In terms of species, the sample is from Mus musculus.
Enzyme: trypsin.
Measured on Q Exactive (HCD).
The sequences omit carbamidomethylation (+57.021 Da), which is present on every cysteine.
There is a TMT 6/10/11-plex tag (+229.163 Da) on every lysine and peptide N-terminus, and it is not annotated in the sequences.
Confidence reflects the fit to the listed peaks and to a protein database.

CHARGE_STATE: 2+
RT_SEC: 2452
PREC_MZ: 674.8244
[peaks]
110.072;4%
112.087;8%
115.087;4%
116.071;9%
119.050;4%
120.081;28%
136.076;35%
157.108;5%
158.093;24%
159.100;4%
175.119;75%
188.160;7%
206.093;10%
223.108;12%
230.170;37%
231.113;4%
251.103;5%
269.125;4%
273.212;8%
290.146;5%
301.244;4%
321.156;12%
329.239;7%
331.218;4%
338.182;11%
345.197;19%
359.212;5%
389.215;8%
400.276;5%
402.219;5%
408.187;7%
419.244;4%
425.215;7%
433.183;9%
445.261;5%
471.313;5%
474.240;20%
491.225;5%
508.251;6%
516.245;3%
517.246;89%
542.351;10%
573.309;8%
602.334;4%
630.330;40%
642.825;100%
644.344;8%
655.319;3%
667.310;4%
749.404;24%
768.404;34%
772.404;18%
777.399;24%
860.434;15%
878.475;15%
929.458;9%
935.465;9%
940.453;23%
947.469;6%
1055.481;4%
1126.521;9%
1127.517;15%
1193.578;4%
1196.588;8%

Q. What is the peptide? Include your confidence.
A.
#1 DGDLFM[+15.9949]SYR - very high

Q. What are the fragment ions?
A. 112.087 immonium R-NH3 | 120.081 immonium F | 136.076 immonium Y | 157.108 y1-H2O | 158.093 y1-NH3 | 175.119 y1 | 223.108 int SY-CO | 230.170 tag ion | 251.103 int SY | 321.156 y2-NH3 | 338.182 y2 | 345.197 b1 | 402.219 b2 | 408.187 y3-NH3 | 425.215 y3 | 508.251 y4-CH4SO | 517.246 b3 | 602.334 a4 | 630.330 b4 | 642.825 p-CH4SO^2 | 655.319 y5-CH4SO | 749.404 a5 | 768.404 y6-CH4SO | 777.399 b5 | 860.434 b6-CH4SO | 940.453 y8-CH4SO | 947.469 b7-CH4SO